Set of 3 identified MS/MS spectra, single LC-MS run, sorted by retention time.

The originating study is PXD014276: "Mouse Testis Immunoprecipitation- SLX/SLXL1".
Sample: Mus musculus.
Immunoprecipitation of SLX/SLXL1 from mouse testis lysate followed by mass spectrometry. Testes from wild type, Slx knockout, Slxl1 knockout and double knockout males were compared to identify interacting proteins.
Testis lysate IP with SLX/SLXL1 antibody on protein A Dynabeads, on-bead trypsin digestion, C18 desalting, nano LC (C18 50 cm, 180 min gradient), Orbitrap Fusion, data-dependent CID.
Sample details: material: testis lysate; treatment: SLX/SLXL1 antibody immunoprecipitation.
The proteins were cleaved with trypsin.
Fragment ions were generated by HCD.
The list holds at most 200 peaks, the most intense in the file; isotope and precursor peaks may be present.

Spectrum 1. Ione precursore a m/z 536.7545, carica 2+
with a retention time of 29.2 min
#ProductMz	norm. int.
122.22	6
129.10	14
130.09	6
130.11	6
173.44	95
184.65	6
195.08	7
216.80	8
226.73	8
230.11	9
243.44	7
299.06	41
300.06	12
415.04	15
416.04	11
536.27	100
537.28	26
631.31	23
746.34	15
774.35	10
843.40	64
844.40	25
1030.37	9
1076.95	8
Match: TQPDVQDGGR (90%)
Share of listed intensity explained: 26%
Bond coverage: 3 of 9
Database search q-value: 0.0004
Annotation: [(843.40, "y8"), (844.40, "y8 iso1"), (631.31, "y6"), (746.34, "y7"), (230.11, "b2")]

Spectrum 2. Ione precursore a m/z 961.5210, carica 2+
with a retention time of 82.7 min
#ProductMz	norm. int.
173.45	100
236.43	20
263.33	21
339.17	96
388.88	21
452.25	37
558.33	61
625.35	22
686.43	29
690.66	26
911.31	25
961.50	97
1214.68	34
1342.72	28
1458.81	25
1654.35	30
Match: [Gln->pyro-Glu]-QVQLQQSGGDLVKPGGSLK (90%)
Share of listed intensity explained: 42%
Bond coverage: 6 of 18
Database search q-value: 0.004
Annotation: [(339.17, "b3"), (558.33, "y6"), (452.25, "b4"), (1214.68, "y13"), (686.43, "y7"), (1342.72, "y14")]

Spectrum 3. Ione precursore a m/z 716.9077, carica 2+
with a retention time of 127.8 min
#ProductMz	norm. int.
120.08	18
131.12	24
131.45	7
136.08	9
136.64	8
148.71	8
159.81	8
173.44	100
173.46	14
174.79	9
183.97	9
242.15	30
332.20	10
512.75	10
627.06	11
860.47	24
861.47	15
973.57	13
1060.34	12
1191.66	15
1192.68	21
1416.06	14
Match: LQFALGEVEVLSK (90%)
Share of listed intensity explained: 32%
Bond coverage: 3 of 12
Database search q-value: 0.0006
Annotation: [(242.15, "b2"), (860.47, "y8"), (120.08, "immonium F"), (1191.66, "y11"), (861.47, "y8 iso1"), (973.57, "y9"), (332.20, "internal FAL")]